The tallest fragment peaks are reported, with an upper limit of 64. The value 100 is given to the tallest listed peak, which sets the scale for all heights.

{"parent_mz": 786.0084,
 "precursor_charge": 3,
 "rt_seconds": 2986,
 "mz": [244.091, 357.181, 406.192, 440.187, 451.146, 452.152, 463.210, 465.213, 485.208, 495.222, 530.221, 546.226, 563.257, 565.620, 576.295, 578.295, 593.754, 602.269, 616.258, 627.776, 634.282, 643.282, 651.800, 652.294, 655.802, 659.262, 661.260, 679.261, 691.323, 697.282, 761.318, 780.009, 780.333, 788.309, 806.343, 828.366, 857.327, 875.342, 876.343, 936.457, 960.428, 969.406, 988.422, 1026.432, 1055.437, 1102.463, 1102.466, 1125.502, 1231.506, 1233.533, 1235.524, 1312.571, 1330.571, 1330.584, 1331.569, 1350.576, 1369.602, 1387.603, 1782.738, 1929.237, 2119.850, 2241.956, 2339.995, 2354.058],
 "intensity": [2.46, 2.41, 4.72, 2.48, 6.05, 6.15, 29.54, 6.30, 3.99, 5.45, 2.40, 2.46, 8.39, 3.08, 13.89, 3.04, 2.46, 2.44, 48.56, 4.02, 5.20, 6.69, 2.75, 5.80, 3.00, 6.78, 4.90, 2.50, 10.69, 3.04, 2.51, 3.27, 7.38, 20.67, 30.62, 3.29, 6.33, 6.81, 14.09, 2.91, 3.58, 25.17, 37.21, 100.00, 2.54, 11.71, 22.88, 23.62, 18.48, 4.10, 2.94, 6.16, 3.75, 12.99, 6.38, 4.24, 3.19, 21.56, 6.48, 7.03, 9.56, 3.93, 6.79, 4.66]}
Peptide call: REDEEESLNEVGYDDIGGC[+71.0371]R
Reliability: almost certain, 99%
PTMs: propionamide on C19
Backbone bonds with an ion: 14 of 19
Species: Homo sapiens
Residues whose order the peaks leave open: R1-E4, G18-R20
Assigned peaks: y3 406.19; y4 463.21; y5 576.30; y6 691.32; y7 806.34; y8 969.41; y8++ 485.21; y9 1026.43; y10 1125.50; y10++ 563.26; y11++ 627.78; b4 530.22; b5 659.26; b6 788.31; b7 875.34; b8 988.42; b9 1102.47; b10 1231.51; b10++ 616.26; b11 1330.57; b12 1387.60; y12-H2O 1350.58; b7-H2O 857.33; b11-H2O 1312.57; b12-H2O 1369.60; a8 960.43; precursor-H2O+++ 780.01; precursor-NH3+++ 780.33; int GYDD 451.15

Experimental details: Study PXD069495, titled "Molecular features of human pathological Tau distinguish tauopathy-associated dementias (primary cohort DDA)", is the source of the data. The sample originates from Homo sapiens. Recorded for this sample: material: cerebral cortex; clinical group: chronic traumatic encephalopathy; extract: sarkosyl-insoluble fraction. Digestion enzyme: trypsin. These spectra were measured on timsTOF Pro.